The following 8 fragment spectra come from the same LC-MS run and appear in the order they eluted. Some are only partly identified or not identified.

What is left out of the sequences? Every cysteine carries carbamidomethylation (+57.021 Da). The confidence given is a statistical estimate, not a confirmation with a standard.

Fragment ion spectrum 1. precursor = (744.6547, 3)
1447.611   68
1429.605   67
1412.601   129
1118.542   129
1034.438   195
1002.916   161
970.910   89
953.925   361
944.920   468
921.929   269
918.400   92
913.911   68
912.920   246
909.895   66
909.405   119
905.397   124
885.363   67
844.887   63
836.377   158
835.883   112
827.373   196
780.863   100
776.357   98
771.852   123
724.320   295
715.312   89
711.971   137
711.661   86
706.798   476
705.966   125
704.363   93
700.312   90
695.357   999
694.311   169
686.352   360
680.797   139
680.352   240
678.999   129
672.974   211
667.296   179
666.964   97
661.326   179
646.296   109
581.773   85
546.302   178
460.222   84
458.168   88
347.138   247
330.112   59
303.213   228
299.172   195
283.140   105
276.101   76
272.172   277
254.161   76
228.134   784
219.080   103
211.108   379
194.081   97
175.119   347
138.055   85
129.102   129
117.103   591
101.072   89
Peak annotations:
- 101.072: imm(Q)
- 175.119: y_1
- 211.108: b_2-NH3
- 228.134: b_2
- 299.172: b_3
- 303.213: y_2
- 347.138: int. QAM(ox)
- 460.222: int. AM(ox)QI
- 546.302: y_4
- 581.773: y_9 2+
- 646.296: y_10 2+
- 661.326: y_5
- 680.797: y_11-H3PO4 2+
- 724.320: y_12-H3PO4 2+
- 776.357: y_6
- 780.863: y_13-H3PO4 2+
- 844.887: y_14-H3PO4 2+
- 885.363: y_14-NH3 2+
- 905.397: y_7
- 918.400: y_15-H3PO4 2+
- 953.925: y_16-H3PO4 2+
- 970.910: y_16-CH4SO 2+
- 1002.916: y_16 2+
- 1034.438: y_8
Peptide call: VQAM(ox)QISS(ph)EKEEDDNEKR (highly likely) / VQAM(ox)QIS(ph)SEKEEDDNEKR (less likely)
These differ only in where the modification sits.
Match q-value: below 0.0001 | Neutral mass: 2230.942 Da

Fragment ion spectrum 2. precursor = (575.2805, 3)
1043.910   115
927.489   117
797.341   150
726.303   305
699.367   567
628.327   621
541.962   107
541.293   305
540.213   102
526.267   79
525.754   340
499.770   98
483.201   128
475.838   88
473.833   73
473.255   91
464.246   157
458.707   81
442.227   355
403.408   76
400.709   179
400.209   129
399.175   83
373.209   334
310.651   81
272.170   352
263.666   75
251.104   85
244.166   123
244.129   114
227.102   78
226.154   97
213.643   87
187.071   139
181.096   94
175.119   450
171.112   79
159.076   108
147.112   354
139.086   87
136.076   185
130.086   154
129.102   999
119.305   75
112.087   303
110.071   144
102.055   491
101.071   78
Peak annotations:
- 102.055: imm(E)
- 129.102: b_2 2+
- 130.086: y_1-NH3
- 147.112: y_1
- 159.076: int. AS
- 171.112: int. LG
- 187.071: int. GE
- 227.102: int. PE
- 373.209: y_3
- 399.175: y_7 2+
- 442.227: y_4-H3PO4
- 464.246: b_10 2+
- 483.201: y_9-H2O 2+
- 499.770: b_11 2+
- 540.213: y_4
- 541.293: y_5-H3PO4
- 628.327: y_6-H3PO4
- 699.367: y_7-H3PO4
- 726.303: y_6
- 797.341: y_7
- 927.489: b_10
Peptide call: KKLGAGEGGEASVS(ph)PEK (highly likely)
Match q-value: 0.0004 | Neutral mass: 1722.820 Da

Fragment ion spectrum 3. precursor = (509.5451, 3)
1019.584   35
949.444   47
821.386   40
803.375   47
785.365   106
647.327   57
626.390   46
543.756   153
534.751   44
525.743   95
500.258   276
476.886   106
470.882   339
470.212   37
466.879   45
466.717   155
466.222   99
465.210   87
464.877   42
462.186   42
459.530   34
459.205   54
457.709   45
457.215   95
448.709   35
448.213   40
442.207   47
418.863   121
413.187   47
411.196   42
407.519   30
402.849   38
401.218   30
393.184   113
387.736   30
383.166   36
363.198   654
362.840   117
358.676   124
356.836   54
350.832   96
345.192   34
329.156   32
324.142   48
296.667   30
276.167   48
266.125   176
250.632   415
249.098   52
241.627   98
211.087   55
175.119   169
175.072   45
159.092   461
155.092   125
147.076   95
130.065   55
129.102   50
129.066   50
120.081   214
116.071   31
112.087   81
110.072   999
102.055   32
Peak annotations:
- 110.072: imm(H)
- 112.087: imm(R-NH3)
- 120.081: imm(F)
- 147.076: int. SS-CO
- 159.092: imm(W)
- 175.072: int. SS
- 175.119: y_1
- 241.627: y_4-H2O 2+
- 250.632: y_4 2+
- 266.125: int. HQ
- 276.167: y_2
- 345.192: y_3-H2O
- 358.676: y_6-H2O 2+
- 362.840: y_9 3+
- 363.198: y_3
- 411.196: y_7 2+
- 466.222: y_8-H2O 2+
- 466.717: y_8-NH3 2+
- 476.886: prec-H3PO4 3+
- 500.258: y_4
- 534.751: y_9-H2O 2+
- 543.756: y_9 2+
- 647.327: y_5
- 803.375: y_7-H2O
- 821.386: y_7
- 949.444: y_8
Peptide call: S(ph)SWHQSSFHSTR (less likely) / SS(ph)WHQSSFHSTR (less likely) / SSWHQSS(ph)FHSTR (less likely) / SSWHQS(ph)SFHSTR (less likely)
These differ only in where the modification sits.
Neutral mass: 1525.613 Da

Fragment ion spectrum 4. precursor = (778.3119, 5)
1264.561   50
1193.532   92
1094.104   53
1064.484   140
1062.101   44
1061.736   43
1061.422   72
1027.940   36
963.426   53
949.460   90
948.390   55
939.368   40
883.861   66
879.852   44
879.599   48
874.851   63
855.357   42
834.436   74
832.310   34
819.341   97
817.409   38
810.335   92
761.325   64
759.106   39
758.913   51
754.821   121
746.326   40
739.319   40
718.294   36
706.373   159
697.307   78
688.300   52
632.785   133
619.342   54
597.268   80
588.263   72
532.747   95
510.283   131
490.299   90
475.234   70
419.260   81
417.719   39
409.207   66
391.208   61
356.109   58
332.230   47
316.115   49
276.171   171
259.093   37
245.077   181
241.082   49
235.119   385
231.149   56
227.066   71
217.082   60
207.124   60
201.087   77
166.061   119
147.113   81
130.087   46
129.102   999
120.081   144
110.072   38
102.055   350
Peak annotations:
- 102.055: imm(E)
- 110.072: imm(H)
- 120.081: imm(F)
- 129.102: y_1-H2O
- 130.087: y_1-NH3
- 147.113: y_1
- 201.087: int. EA
- 207.124: int. PH-CO
- 217.082: int. SE
- 227.066: int. ED-H2O
- 235.119: int. PH
- 241.082: int. EE-H2O
- 245.077: int. ED
- 259.093: int. EE
- 276.171: b_2
- 316.115: int. DEA
- 332.230: y_3
- 409.207: y_8-NH3 2+
- 417.719: y_8 2+
- 419.260: y_4
- 475.234: y_9 2+
- 490.299: y_5
- 510.283: b_4
- 532.747: y_10 2+
- 588.263: y_11-H2O 2+
- 597.268: y_11 2+
- 619.342: y_6
- 632.785: y_12 2+
- 688.300: y_13-H2O 2+
- 697.307: y_13 2+
- 706.373: y_7
- 739.319: b_12-NH3 2+
- 754.821: y_14 2+
- 810.335: y_15-H2O 2+
- 817.409: y_8-NH3
- 819.341: y_15 2+
- 832.310: b_20 3+
- 834.436: y_8
- 874.851: b_14 2+
- 883.861: y_16 2+
- 939.368: b_15 2+
- 948.390: y_17 2+
- 949.460: y_9
- 1064.484: y_10
- 1193.532: y_11
- 1264.561: y_12
Peptide call: FKPHPSNM(ox)MS(ph)KLS(ph)SEDEEEDEAEDDQSEASGKK (less likely) / FKPHPS(ph)NM(ox)MS(ph)KLSSEDEEEDEAEDDQSEASGKK (less likely) / FKPHPS(ph)NM(ox)MSKLS(ph)SEDEEEDEAEDDQSEASGKK (less likely) / FKPHPSNM(ox)MS(ph)KLSS(ph)EDEEEDEAEDDQSEASGKK (less likely)
These differ only in where the modification sits.
Neutral mass: 3886.523 Da

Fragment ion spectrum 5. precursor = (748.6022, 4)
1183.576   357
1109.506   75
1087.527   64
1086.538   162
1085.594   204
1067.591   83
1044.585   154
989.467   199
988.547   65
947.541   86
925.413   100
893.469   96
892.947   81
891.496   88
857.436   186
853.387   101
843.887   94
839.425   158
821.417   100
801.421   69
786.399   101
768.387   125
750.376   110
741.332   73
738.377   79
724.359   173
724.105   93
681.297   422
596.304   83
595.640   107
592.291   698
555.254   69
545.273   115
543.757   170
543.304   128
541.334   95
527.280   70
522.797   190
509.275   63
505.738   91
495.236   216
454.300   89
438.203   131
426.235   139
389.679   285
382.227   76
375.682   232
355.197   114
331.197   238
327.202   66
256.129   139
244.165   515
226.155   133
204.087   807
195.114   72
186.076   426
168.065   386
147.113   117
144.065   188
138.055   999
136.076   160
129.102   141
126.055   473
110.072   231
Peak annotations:
- 110.072: imm(H)
- 129.102: y_1-H2O
- 136.076: imm(Y)
- 147.113: y_1
- 226.155: y_2-H2O
- 244.165: y_2
- 256.129: int. APS
- 382.227: y_7 2+
- 389.679: b_6-H3PO4 2+
- 438.203: b_7-H3PO4 2+
- 454.300: y_4
- 522.797: y_10 2+
- 555.254: b_9-H3PO4 2+
- 595.640: y_16 3+
- 681.297: b_5-H3PO4
- 724.105: prec-H3PO4 4+
- 724.359: prec-H3PO4 4+ isotope
- 738.377: y_20 3+
- 741.332: int. PSHQQY
- 843.887: b_14-H3PO4 2+
- 925.413: b_15-H3PO4 2+
- 947.541: y_9
- 1044.585: y_10
- 1109.506: b_9-H3PO4
Peptide call: YREYS(ph)PPYAPSHQQYPPSHATPLPK (highly likely)
Neutral mass: 2990.380 Da

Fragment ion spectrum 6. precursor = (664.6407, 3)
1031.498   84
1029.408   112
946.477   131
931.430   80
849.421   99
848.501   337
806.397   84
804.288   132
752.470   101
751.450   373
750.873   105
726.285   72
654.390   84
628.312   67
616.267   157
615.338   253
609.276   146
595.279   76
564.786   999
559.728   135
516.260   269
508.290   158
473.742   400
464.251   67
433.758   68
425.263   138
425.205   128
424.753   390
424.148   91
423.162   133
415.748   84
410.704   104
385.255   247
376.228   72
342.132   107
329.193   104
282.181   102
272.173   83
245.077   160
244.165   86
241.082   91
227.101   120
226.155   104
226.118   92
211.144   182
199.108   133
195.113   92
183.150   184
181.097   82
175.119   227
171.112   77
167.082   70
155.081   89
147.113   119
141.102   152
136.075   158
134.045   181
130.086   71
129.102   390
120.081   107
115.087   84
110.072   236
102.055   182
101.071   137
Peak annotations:
- 101.071: a_1
- 175.119: y_1
- 376.228: y_7-H3PO4 2+
- 385.255: y_3
- 410.704: b_8-H3PO4 2+
- 424.753: y_8-H3PO4 2+
- 473.742: y_8 2+
- 508.290: int. PKGPQ
- 654.390: y_6-H3PO4
- 751.450: y_7-H3PO4
- 804.288: b_7-NH3
- 848.501: y_8-H3PO4
- 849.421: y_7
- 946.477: y_8
- 1029.408: b_9-NH3
Peptide call: QNDT(ph)PKGPQPPTVS(ph)PIR (more likely than not) / QNDT(ph)PKGPQPPT(ph)VSPIR (less likely)
These differ only in where the modification sits.
Neutral mass: 1990.900 Da

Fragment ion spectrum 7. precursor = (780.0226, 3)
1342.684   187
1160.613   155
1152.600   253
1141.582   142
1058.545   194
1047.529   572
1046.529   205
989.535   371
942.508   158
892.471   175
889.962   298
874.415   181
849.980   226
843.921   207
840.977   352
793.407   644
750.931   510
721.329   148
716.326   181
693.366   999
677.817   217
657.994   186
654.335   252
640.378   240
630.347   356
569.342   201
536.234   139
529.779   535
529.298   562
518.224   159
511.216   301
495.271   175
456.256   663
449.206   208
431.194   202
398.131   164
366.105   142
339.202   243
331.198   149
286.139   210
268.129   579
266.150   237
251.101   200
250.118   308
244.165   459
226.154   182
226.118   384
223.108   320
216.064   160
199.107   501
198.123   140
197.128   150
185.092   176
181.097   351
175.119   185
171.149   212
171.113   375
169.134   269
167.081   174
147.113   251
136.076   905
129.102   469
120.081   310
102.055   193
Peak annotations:
- 129.102: y_1-H2O
- 136.076: imm(Y)
- 147.113: y_1
- 223.108: a_2
- 226.154: y_2-H2O
- 244.165: y_2
- 251.101: b_2
- 268.129: int. SPT-H2O
- 286.139: int. SPT
- 331.198: y_3
- 366.105: int. PTS(ph)
- 431.194: b_4-H2O
- 449.206: b_4
- 495.271: y_9 2+
- 518.224: b_5-H2O
- 529.298: y_5
- 529.779: y_10-H3PO4 2+
- 536.234: b_5
- 630.347: y_6
- 677.817: y_12 2+
- 716.326: b_7-H2O
- 721.329: y_13 2+
- 793.407: y_7
- 892.471: y_8
- 989.535: y_9
- 1058.545: y_10-H3PO4
Peptide call: YSPTSPTYSPTS(ph)PVYTPTSPK (highly likely)
Neutral mass: 2337.046 Da

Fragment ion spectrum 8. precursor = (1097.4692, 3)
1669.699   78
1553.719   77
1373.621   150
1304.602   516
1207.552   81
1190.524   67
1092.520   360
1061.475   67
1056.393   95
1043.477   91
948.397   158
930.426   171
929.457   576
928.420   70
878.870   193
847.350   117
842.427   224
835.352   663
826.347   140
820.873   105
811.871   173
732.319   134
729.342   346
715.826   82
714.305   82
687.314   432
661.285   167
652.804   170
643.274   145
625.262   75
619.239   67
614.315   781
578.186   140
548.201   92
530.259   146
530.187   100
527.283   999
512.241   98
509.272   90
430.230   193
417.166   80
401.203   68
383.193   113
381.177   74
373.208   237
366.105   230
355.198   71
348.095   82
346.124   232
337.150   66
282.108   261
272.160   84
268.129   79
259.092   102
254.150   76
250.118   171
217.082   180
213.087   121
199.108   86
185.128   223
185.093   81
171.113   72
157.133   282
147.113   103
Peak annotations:
- 147.113: y_1
- 157.133: a_2
- 171.113: int. PT-CO
- 185.093: int. SP
- 185.128: b_2
- 199.108: int. PT
- 213.087: int. PD
- 217.082: int. SE
- 254.150: b_3-H2O
- 259.092: int. EE
- 272.160: b_3
- 346.124: int. SEE
- 348.095: int. PTS(ph)-H2O
- 355.198: y_3-H2O
- 366.105: int. PTS(ph)
- 373.208: y_3
- 381.177: int. PGPE
- 383.193: b_4-H2O
- 401.203: b_4
- 430.230: y_4
- 509.272: y_5-H2O
- 527.283: y_5
- 578.186: int. PTS(ph)PD
- 614.315: y_6
- 643.274: b_6-H2O
- 652.804: y_12 2+
- 661.285: b_6
- 687.314: y_13-H3PO4 2+
- 729.342: y_7
- 732.319: b_7
- 826.347: y_15-H2O 2+
- 835.352: y_15 2+
- 842.427: y_8
- 847.350: b_8
- 878.870: y_16 2+
- 929.457: y_9
- 948.397: b_9
- 1043.477: b_10-H2O
- 1061.475: b_10
- 1092.520: y_10
- 1190.524: b_11
- 1207.552: y_11
- 1304.602: y_12
- 1373.621: y_13-H3PO4
- 1669.699: y_15
Peptide call: ALSEEMADTLEEGSASPTS(ph)PDYSLDSPGPEK (almost certain)
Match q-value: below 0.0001 | Neutral mass: 3289.386 Da

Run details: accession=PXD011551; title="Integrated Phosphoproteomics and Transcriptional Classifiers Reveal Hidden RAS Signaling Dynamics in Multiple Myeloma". Organism(s): Homo sapiens. The sample: health: multiple myeloma; strain: MM.1S; extract: phosphopeptide enrichment (Fe3+-IMAC). Protease used: trypsin. Mass spectrometer Q Exactive Plus, fragmentation HCD.